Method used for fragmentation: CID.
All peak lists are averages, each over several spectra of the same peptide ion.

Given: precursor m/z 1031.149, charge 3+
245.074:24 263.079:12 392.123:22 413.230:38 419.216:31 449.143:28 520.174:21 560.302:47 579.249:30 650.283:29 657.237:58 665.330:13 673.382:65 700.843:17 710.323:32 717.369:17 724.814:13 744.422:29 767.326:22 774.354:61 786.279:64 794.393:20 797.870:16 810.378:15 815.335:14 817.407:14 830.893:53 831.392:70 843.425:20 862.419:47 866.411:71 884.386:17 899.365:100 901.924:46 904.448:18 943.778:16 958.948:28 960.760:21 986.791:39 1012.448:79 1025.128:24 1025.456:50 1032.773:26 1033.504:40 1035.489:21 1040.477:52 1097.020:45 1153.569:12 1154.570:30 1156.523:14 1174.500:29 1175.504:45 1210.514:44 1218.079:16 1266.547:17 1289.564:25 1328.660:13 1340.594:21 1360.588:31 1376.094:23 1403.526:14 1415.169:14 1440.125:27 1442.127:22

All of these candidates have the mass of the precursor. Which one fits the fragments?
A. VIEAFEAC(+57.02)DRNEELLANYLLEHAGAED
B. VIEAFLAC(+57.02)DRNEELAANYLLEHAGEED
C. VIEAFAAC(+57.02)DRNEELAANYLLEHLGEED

Result: B, VIEAFLAC(+57.02)DRNEELAANYLLEHAGEED. Ion types: b and y; matched: 6 for A, 29 for B and 9 for C.

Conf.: 99%
Annotation: 245.074 [y2-H2O], 263.079 [y2], 392.123 [y3], 413.230 [b4], 449.143 [y4], 520.174 [y5], 560.302 [b5], 579.249 [y10-H2O^2], 657.237 [y6], 673.382 [b6], 744.422 [b7], 774.354 [b13^2], 786.279 [y7], 830.893 [b14^2], 831.392 [b14^2 isotope], 866.411 [b15^2], 899.365 [y8], 901.924 [b16^2], 904.448 [b8], 958.948 [b17^2], 1012.448 [y9], 1025.128 [parent-H2O^3], 1025.456 [parent-NH3^3], 1040.477 [b18^2], 1097.020 [b19^2], 1153.569 [b20^2], 1174.500 [y20^2], 1175.504 [y10], 1218.079 [b21^2], 1266.547 [y22^2], 1289.564 [y11], 1360.588 [y12], 1415.169 [b25^2], 1440.125 [y25^2]